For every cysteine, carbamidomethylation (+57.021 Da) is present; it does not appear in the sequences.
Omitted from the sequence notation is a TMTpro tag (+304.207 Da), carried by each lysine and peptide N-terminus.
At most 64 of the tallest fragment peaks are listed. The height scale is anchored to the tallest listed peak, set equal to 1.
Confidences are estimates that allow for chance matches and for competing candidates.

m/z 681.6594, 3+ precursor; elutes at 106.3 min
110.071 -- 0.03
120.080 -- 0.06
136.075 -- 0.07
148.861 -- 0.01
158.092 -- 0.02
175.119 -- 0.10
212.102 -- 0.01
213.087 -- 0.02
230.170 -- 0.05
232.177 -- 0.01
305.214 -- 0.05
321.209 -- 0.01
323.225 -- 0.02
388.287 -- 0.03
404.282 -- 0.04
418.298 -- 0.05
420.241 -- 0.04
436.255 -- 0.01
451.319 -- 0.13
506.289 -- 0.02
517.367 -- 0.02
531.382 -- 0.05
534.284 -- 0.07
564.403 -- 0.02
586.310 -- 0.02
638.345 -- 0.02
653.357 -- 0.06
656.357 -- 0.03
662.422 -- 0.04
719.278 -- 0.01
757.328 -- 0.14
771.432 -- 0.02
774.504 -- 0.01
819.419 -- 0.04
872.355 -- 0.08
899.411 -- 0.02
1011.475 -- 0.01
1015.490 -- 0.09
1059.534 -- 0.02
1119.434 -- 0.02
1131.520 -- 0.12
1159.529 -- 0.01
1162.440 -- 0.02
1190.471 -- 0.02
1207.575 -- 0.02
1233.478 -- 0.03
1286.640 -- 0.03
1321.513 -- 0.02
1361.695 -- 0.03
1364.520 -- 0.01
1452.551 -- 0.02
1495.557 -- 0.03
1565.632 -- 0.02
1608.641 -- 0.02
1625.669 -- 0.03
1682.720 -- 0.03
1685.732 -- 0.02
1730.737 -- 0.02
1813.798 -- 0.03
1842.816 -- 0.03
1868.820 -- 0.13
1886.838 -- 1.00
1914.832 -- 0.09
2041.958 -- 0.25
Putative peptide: LLMMAGIDDCYTSAR + a sodium ion in place of a proton (+21.982 Da) (site open) (0.40)
Annotated peaks:
ion	m/z
y(6)	757.328
y(1)	175.119
y(7)	872.355
imm(Y)	136.075
b(1)	418.298
b(2)	531.382
whole tag	305.214
b(3)	662.422
b(9)	1286.640
y(14)	1625.669
y(11)-NH3	1233.478
y(13)-NH3	1495.557
y(10)-NH3	1162.440
y(1)-NH3	158.092
y(14)-NH3	1608.641
y(12)-NH3	1364.520

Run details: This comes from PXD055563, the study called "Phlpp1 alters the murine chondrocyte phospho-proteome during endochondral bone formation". In terms of species, the sample is from Mus musculus. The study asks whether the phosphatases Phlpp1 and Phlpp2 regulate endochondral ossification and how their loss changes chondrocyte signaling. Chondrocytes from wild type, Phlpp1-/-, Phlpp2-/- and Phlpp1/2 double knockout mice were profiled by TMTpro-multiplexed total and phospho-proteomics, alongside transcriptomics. Sample details: material: chondrocytes; extract: total protein (unenriched); fraction: 03. Digest: trypsin. Spectra were acquired on Orbitrap Fusion Lumos.